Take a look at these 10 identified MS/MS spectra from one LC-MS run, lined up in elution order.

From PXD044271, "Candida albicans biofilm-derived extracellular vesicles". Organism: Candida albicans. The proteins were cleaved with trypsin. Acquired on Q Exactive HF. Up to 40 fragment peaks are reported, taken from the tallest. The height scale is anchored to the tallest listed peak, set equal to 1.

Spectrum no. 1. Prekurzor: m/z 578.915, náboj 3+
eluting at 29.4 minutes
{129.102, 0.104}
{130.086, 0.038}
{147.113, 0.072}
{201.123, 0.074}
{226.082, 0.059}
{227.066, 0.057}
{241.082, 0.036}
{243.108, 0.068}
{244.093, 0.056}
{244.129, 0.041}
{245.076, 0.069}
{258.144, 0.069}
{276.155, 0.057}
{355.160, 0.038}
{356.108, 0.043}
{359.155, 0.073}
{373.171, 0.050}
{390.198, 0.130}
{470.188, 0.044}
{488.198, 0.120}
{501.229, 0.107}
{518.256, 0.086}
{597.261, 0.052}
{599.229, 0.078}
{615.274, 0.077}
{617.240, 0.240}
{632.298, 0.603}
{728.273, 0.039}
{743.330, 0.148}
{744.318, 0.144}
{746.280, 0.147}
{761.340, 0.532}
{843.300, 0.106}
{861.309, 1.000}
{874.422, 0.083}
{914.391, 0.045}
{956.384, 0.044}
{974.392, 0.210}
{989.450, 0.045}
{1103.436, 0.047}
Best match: KDDEEEDLENQNEK (prob. 0.99)
Theoretical neutral mass: 1733.7228 Da
Peak annotations: 147.113: y1, 276.155: y2, 390.198: y3, 518.256: y4, 632.298: y5, 761.340: y6, 874.422: y7, 989.450: y8, 244.129: b2, 359.155: b3, 488.198: b4, 617.240: b5, 746.280: b6, 861.309: b7, 974.392: b8, 1103.436: b9, 129.102: y1-H2O, 130.086: y1-NH3, 258.144: y2-H2O, 373.171: y3-NH3, 501.229: y4-NH3, 615.274: y5-NH3, 743.330: y6-H2O, 744.318: y6-NH3, 470.188: b4-H2O, 599.229: b5-H2O, 728.273: b6-H2O, 843.300: b7-H2O, 956.384: b8-H2O, 226.082: int(EN-H2O), 227.066: int(DE-H2O), 243.108: int(NQ), 244.093: int(EN), 245.076: int(DE)

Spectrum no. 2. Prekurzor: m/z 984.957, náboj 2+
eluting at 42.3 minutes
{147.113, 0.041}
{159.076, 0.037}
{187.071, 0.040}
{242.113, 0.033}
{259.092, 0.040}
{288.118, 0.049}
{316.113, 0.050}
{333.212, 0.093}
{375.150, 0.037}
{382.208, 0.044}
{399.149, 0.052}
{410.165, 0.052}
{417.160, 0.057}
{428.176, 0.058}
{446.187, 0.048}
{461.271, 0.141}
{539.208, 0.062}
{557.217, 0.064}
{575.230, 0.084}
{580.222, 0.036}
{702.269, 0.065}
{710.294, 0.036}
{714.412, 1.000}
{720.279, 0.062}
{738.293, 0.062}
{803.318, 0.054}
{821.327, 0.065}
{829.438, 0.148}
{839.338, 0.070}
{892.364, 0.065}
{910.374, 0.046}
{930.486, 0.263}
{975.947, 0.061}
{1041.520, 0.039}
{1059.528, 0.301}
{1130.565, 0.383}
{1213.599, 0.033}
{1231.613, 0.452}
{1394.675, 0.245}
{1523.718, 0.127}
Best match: ASTGEEYTAETDPGVQSVK (prob. 0.99)
Theoretical neutral mass: 1967.8960 Da
Peak annotations: 147.113: y1, 333.212: y3, 461.271: y4, 714.412: y7, 829.438: y8, 930.486: y9, 1059.528: y10, 1130.565: y11, 1231.613: y12, 1394.675: y13, 1523.718: y14, 159.076: b2, 446.187: b5, 575.230: b6, 738.293: b7, 839.338: b8, 910.374: b9, 1041.520: y10-H2O, 1213.599: y12-H2O, 242.113: b3-H2O, 428.176: b5-H2O, 557.217: b6-H2O, 720.279: b7-H2O, 821.327: b8-H2O, 892.364: b9-H2O, 710.294: a7, 975.947: p-H2O++, 187.071: int(GE), 259.092: int(EE), 288.118: int(TGE), 316.113: int(GEE), 375.150: int(STGE), 382.208: int(PGVQ), 417.160: int(TGEE)

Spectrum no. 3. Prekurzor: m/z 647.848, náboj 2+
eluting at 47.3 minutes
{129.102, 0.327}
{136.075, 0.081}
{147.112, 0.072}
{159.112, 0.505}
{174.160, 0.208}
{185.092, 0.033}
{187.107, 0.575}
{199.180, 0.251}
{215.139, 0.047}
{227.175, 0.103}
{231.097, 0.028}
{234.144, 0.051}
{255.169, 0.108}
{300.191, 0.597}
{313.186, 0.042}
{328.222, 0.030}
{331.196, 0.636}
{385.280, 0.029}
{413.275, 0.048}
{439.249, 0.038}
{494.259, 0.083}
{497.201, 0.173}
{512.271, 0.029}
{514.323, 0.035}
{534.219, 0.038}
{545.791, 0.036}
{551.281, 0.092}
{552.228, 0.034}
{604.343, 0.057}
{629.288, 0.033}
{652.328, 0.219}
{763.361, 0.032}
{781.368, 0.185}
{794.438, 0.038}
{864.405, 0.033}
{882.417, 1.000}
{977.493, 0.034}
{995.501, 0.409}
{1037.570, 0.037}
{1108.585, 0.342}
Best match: SVLITETGYPSK (prob. 0.99)
Theoretical neutral mass: 1293.6816 Da
Peak annotations: 147.112: y1, 234.144: y2, 331.196: y3, 494.259: y4, 551.281: y5, 652.328: y6, 781.368: y7, 882.417: y8, 995.501: y9, 1108.585: y10, 187.107: b2, 300.191: b3, 413.275: b4, 514.323: b5, 129.102: y1-H2O, 313.186: y3-H2O, 763.361: y7-H2O, 864.405: y8-H2O, 977.493: y9-H2O, 545.791: y10-H2O++, 159.112: a2, 385.280: a4, 185.092: int(PS), 199.180: int(LI-CO), 215.139: int(IT), 227.175: int(LI), 231.097: int(TE), 328.222: int(LIT), 136.075: imm. Y

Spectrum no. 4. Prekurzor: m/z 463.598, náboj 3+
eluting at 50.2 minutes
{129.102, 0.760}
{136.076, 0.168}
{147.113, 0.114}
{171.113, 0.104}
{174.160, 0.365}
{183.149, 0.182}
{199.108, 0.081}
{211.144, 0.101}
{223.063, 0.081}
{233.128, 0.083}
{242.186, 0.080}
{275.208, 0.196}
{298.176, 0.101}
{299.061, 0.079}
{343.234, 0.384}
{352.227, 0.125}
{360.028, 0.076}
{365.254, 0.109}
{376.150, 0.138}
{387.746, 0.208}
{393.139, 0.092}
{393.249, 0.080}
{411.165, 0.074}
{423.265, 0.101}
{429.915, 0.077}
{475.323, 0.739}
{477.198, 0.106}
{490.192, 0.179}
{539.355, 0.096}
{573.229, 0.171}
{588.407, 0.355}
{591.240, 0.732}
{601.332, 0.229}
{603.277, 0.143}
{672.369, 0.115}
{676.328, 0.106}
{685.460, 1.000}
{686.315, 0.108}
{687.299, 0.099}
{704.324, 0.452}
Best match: TPYDNLPISLKK (prob. 0.98)
Theoretical neutral mass: 1387.7711 Da
Peak annotations: 147.113: y1, 275.208: y2, 475.323: y4, 588.407: y5, 685.460: y6, 343.234: y6++, 429.915: y11+++, 199.108: b2, 477.198: b4, 591.240: b5, 704.324: b6, 129.102: y1-H2O, 573.229: b5-H2O, 686.315: b6-H2O, 687.299: b6-NH3, 171.113: a2, 676.328: a6, 183.149: int(LP-CO), 211.144: int(LP), 242.186: int(LK), 298.176: int(PIS), 376.150: int(PYD), 393.139: int(YDN), 490.192: int(PYDN), 539.355: int(PISLK), 603.277: int(PYDNL), 136.076: imm. Y

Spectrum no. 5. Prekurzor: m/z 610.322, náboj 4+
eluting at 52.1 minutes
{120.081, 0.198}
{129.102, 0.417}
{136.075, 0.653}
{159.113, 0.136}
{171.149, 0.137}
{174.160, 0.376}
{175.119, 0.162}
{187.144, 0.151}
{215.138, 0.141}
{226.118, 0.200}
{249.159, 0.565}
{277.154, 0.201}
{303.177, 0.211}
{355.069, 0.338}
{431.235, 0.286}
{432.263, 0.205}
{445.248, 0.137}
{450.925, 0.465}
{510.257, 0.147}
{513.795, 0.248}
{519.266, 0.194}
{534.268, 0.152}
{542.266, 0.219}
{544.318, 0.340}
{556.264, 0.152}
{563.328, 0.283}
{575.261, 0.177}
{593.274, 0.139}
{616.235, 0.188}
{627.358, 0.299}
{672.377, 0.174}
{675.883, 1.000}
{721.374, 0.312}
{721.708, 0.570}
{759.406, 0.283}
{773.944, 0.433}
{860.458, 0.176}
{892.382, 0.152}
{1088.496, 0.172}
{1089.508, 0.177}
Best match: YLYADHEPVPQVYPLPQRPR (prob. 0.90)
Theoretical neutral mass: 2437.2543 Da
Peak annotations: 175.119: y1, 432.263: y7++, 513.795: y8++, 563.328: y9++, 627.358: y10++, 675.883: y11++, 450.925: y11+++, 773.944: y13++, 721.374: y18+++, 277.154: b2, 892.382: b7, 1088.496: b9, 249.159: a2, 226.118: int(PQ), 136.075: imm. Y, 721.708: y18+++ isotope, 1089.508: b9 isotope

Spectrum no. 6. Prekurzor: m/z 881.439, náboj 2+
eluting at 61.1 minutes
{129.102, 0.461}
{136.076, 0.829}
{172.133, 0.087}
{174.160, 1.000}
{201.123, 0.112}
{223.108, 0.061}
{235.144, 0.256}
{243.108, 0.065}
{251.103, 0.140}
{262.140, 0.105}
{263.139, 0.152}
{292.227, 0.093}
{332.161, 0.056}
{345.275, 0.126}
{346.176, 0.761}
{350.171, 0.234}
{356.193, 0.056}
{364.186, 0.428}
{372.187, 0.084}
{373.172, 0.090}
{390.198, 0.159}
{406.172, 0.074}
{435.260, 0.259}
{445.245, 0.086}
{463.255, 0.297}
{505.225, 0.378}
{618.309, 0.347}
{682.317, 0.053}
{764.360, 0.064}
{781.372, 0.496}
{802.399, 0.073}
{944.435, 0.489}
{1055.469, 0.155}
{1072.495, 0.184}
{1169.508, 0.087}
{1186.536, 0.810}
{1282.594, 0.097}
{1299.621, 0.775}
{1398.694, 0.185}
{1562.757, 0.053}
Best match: LSYVLNQYYLDQDK (prob. 0.99)
Theoretical neutral mass: 1760.8621 Da
Peak annotations: 262.140: y2, 390.198: y3, 505.225: y4, 618.309: y5, 781.372: y6, 944.435: y7, 1072.495: y8, 1186.536: y9, 1299.621: y10, 1398.694: y11, 201.123: b2, 364.186: b3, 463.255: b4, 129.102: y1-H2O, 372.187: y3-H2O, 373.172: y3-NH3, 1055.469: y8-NH3, 1169.508: y9-NH3, 1282.594: y10-NH3, 346.176: b3-H2O, 445.245: b4-H2O, 435.260: a4, 223.108: int(SY-CO), 235.144: int(YV-CO), 243.108: int(NQ), 251.103: int(SY), 263.139: int(YV), 332.161: int(SYV-H2O), 350.171: int(SYV), 356.193: int(LNQ), 406.172: int(NQY), 136.076: imm. Y

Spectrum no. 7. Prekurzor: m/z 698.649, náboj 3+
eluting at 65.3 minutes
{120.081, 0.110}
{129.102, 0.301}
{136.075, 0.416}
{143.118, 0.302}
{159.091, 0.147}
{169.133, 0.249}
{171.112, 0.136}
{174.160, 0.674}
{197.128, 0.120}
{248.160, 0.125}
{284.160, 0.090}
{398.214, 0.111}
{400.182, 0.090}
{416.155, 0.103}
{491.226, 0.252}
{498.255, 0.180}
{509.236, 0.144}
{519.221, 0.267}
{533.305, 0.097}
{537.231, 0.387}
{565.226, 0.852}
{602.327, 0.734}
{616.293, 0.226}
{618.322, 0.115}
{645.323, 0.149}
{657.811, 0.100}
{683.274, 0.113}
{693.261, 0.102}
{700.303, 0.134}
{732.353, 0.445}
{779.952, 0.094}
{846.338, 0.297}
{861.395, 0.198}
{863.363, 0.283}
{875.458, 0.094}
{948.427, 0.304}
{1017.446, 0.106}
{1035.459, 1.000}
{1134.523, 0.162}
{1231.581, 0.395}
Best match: GLNDWNYPVSSESFSYTK (prob. 0.90)
Theoretical neutral mass: 2092.9378 Da
Peak annotations: 248.160: y2, 498.255: y4, 645.323: y5, 732.353: y6, 861.395: y7, 948.427: y8, 1035.459: y9, 1134.523: y10, 1231.581: y11, 616.293: y11++, 171.112: b2, 400.182: b4, 700.303: b6, 863.363: b7, 129.102: y1-H2O, 1017.446: y9-H2O, 683.274: b6-NH3, 846.338: b7-NH3, 143.118: a2, 169.133: int(PV-CO), 197.128: int(PV), 284.160: int(PVS), 416.155: int(NDW), 120.081: imm. F, 136.075: imm. Y, 159.091: imm. W

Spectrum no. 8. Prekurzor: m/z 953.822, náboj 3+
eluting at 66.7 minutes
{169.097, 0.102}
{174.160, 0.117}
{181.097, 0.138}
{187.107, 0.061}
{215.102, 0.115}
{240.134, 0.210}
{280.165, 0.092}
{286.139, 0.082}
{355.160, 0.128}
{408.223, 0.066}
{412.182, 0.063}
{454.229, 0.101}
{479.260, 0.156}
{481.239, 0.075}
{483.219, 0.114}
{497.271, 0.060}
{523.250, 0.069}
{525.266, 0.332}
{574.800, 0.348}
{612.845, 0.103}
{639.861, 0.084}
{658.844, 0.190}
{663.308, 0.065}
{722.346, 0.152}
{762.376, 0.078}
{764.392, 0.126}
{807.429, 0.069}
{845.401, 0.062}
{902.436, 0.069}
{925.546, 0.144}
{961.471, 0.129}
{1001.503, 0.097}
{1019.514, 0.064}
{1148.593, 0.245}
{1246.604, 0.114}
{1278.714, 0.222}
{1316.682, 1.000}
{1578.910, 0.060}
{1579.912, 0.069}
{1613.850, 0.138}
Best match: DVAPAAPAAPADQAPTVPAPQEFNTAITK (prob. 0.90)
Theoretical neutral mass: 2858.4450 Da
Peak annotations: 1148.593: y10, 574.800: y10++, 1316.682: y12, 658.844: y12++, 1613.850: y15, 807.429: y15++, 215.102: b2, 286.139: b3, 454.229: b5, 525.266: b6, 764.392: b9, 1246.604: b14, 187.107: a2, 497.271: a6, 169.097: int(AP), 240.134: int(APA), 355.160: int(PQE), 408.223: int(PAAPA), 412.182: int(PADQ), 479.260: int(PAAPAA), 483.219: int(PADQA), 523.250: int(PAPQE)

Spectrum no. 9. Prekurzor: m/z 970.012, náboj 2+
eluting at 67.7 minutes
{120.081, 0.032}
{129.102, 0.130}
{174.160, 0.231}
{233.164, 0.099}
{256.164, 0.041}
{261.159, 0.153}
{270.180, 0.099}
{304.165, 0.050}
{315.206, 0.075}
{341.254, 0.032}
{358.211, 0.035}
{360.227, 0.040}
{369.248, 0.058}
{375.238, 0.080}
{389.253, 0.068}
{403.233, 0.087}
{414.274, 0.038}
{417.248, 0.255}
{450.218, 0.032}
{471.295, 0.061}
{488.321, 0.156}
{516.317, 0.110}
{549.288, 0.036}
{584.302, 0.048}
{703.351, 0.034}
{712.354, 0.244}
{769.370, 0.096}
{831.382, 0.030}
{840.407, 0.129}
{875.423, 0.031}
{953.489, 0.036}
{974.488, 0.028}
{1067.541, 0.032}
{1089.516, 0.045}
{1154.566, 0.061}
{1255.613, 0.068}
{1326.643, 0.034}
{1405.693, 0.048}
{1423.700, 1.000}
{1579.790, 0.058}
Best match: LFVGVPATSNIAGYVDTSK (prob. 0.99)
Theoretical neutral mass: 1938.0098 Da
Peak annotations: 450.218: y4, 549.288: y5, 712.354: y6, 769.370: y7, 840.407: y8, 953.489: y9, 1067.541: y10, 1154.566: y11, 1255.613: y12, 1326.643: y13, 1423.700: y14, 1579.790: y16, 261.159: b2, 360.227: b3, 417.248: b4, 516.317: b5, 129.102: y1-H2O, 1405.693: y14-H2O, 703.351: y14-H2O++, 233.164: a2, 389.253: a4, 488.321: a5, 256.164: int(VGV), 304.165: int(FVG), 403.233: int(FVGV), 584.302: int(PATSNI), 120.081: imm. F

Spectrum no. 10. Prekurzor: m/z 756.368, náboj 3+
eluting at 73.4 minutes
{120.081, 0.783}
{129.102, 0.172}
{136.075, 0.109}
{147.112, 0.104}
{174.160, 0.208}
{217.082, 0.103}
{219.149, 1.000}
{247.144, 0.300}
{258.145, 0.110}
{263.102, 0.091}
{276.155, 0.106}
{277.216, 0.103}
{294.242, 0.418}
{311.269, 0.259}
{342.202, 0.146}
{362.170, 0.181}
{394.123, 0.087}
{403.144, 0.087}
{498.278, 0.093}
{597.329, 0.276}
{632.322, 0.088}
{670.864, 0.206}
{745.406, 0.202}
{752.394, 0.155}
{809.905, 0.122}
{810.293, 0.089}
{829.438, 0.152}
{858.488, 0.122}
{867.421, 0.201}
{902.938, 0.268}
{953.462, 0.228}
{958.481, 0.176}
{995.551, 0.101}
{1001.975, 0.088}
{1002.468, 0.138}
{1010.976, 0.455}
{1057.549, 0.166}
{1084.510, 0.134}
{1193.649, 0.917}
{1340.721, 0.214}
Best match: VFDTADDYFPTHILQEVEK (prob. 0.99)
Theoretical neutral mass: 2266.0794 Da
Peak annotations: 147.112: y1, 276.155: y2, 632.322: y5, 745.406: y6, 858.488: y7, 995.551: y8, 498.278: y8++, 1193.649: y10, 597.329: y10++, 1340.721: y11, 670.864: y11++, 752.394: y12++, 809.905: y13++, 867.421: y14++, 902.938: y15++, 953.462: y16++, 1010.976: y17++, 1084.510: y18++, 247.144: b2, 362.170: b3, 129.102: y1-H2O, 258.145: y2-H2O, 1001.975: y17-H2O++, 1002.468: y17-NH3++, 219.149: a2, 217.082: int(DT), 263.102: int(FD), 394.123: int(DDY), 403.144: int(DTAD), 120.081: imm. F, 136.075: imm. Y